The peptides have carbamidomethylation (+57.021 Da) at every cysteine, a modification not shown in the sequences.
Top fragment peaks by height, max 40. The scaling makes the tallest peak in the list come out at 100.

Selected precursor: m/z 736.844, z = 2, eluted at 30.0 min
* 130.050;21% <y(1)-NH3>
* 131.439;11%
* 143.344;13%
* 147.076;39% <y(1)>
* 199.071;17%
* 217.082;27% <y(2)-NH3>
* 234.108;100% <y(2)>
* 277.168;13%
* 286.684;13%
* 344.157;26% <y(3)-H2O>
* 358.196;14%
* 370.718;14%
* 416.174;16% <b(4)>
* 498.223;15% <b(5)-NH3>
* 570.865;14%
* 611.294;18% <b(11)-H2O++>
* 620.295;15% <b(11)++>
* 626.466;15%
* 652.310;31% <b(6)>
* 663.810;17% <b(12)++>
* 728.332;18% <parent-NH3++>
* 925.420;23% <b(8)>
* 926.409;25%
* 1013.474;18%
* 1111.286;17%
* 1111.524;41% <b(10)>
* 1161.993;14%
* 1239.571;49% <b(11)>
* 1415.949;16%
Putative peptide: GKDDVHCLSVQSQ - 99%
Modified residues: only the fixed ones; Formula: C59H97N19O23S; Monoisotopic mass: 1471.6725 Da; Backbone bonds with an ion: 6 of 12; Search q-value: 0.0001; Precursor neutral mass: 1471.673 Da; Stretches of unproven order: G1-D4, V5-H6, C7-L8, S9-V10

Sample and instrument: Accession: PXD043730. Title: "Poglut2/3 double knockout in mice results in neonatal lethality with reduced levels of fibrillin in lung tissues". Origin (species): Mus musculus. Enzyme used for proteolysis: trypsin. Acquisition details: instrument Q Exactive, fragmentation HCD.